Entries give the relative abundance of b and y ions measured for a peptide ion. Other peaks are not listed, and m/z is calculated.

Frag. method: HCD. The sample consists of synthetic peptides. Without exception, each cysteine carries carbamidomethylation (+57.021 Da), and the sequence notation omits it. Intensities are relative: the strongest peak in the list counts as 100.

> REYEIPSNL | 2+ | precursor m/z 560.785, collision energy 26
132.102	3	y1+
246.145	10	y2+
333.177	2	y3+
346.174	1	b5++
394.701	1	b6++
430.230	41	y4+
543.314	2	y5+
578.257	16	b4+
691.341	100	b5+
875.426	15	b7+
989.469	11	b8+

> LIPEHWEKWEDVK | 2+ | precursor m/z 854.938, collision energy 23
147.113	2	y1+
227.175	3	b2+
246.181	11	y2+
361.208	2	y3+
490.251	1	y4+
590.330	1	b5+
628.807	5	y9++
676.330	1	y5+
732.351	2	b11++
741.854	100	y11++
776.409	1	b6+
781.886	4	b12++
798.396	2	y12++
804.425	2	y6+
905.452	1	b7+
933.468	1	y7+
1033.547	1	b8+
1119.547	4	y8+
1256.606	2	y9+
1348.668	1	b10+
1385.648	1	y10+
1463.695	5	b11+
1482.701	8	y11+
1562.764	1	b12+

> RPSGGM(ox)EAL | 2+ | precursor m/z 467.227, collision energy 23
132.102	23	y1+
203.139	15	y2+
254.161	4	b2+
301.639	9	b6++
332.182	2	y3+
341.193	1	b3+
366.161	90	b7++
398.215	1	b4+
401.679	100	b8++
455.236	3	b5+
602.271	13	b6+
680.292	1	y7+
731.314	73	b7+
802.351	51	b8+

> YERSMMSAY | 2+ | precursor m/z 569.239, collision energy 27
182.081	100	y1+
253.118	28	y2+
293.113	5	b2+
340.150	6	y3+
399.667	1	b6++
443.183	4	b7++
449.214	3	b3+
471.191	1	y4+
478.702	5	b8++
536.246	3	b4+
667.287	12	b5+
798.327	32	b6+
845.364	6	y7+
885.359	45	b7+
956.396	90	b8+
974.407	2	y8+

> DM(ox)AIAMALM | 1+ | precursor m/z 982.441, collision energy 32
150.058	4	y1+
263.070	52	b2+
263.142	10	y2+
334.107	100	b3+
334.180	4	y3+
447.191	32	b4+
518.228	30	b5+
649.268	29	b6+
720.305	23	b7+

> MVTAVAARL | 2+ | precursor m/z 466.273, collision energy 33
132.102	1	y1+
231.116	31	b2+
265.176	2	y5++
288.203	2	y2+
300.695	1	y6++
332.164	9	b3+
351.219	1	y7++
359.240	8	y3+
400.726	1	b8++
403.201	2	b4+
430.277	35	y4+
502.269	1	b5+
529.346	40	y5+
600.383	30	y6+
701.430	100	y7+
800.499	10	y8+

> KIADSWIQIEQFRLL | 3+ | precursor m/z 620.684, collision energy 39
132.102	11	y1+
242.186	3	b2+
245.186	9	y2+
313.223	12	b3+
351.184	7	b6++
401.287	25	y3+
428.250	18	b4+
515.282	20	b5+
528.298	5	b9++
548.355	44	y4+
676.414	70	y5+
701.362	75	b6+
805.457	100	y6+
814.446	27	b7+
918.541	71	y7+
1046.599	31	y8+
1159.683	2	y9+

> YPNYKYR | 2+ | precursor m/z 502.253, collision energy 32
175.119	7	y1+
261.123	5	b2+
315.174	1	y4++
338.182	6	y2+
372.195	8	y5++
375.166	5	b3+
420.722	100	y6++
466.277	12	y3+
629.341	24	y4+
666.325	1	b5+
743.383	44	y5+
840.436	23	y6+

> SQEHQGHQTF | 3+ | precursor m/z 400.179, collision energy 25
166.086	100	y1+
216.098	40	b2+
267.134	33	y2+
402.673	17	b7++
427.699	13	y7++
466.702	59	b8++
492.220	63	y8++
517.226	42	b9++
556.249	19	y9++
589.273	17	y5+
804.338	12	b7+

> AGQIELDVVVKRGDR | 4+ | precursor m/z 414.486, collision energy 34
129.066	35	b2+
175.119	64	y1+
252.138	1	y4++
257.124	37	b3+
277.172	3	y7+++
290.146	1	y2+
310.194	5	y8+++
316.185	11	y5++
347.167	6	y3+
348.537	3	y9+++
365.720	56	y6++
370.208	7	b4+
386.231	2	y10+++
415.254	100	y7++
464.788	90	y8++
466.940	1	y12+++
499.251	5	b5+
503.268	1	y4+
522.301	99	y9++
576.835	1	b11++
578.844	64	y10++
631.363	2	y5+
643.365	48	y11++
699.907	15	y12++
727.362	2	b7+
730.432	1	y6+
829.500	1	y7+